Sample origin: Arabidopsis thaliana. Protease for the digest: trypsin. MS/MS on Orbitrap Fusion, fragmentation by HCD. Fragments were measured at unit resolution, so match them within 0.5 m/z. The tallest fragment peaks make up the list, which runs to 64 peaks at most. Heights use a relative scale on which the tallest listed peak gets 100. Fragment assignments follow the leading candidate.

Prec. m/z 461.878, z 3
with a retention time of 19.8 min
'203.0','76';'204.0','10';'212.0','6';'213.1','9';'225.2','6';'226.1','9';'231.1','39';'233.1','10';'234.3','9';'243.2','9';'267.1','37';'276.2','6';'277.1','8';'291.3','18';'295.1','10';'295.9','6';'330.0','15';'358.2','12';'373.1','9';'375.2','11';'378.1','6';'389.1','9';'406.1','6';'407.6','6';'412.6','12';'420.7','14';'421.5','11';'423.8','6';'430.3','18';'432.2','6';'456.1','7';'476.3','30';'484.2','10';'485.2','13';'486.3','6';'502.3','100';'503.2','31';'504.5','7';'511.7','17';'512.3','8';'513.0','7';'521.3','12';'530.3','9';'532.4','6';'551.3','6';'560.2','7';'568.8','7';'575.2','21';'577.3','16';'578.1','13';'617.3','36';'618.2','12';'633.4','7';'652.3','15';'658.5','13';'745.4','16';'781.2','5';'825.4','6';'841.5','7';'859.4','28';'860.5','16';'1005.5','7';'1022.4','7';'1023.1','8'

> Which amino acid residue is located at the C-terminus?
Lysine, i.e. K.

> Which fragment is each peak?
291.3 is y3; 502.3 is y5; 617.3 is y6; 745.4 is y7; 373.1 is y7^2; 859.4 is y8; 430.3 is y8^2; 1022.4 is y9; 511.7 is y9^2; 577.3 is y10^2; 231.1 is b2; 484.2 is y5-H2O; 485.2 is y5-NH3; 1005.5 is y9-NH3; 213.1 is b2-H2O; 375.2 is b6-H2O^2; 203.0 is a2; 486.3 is y5-NH3 isotope; 503.2 is y5 isotope; 618.2 is y6 isotope; 860.5 is y8 isotope

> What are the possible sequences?
TEMYNKDPNGSK
Match confidence: firm

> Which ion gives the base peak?
The signal at m/z 502.3 corresponds to y5, namely the last 5 residues (PNGSK), charge 1+.

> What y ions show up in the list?
y3, y5, y6, y7, y8, y9 and y10.

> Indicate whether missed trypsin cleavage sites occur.
Cleavage did not occur after K6; the total is 1.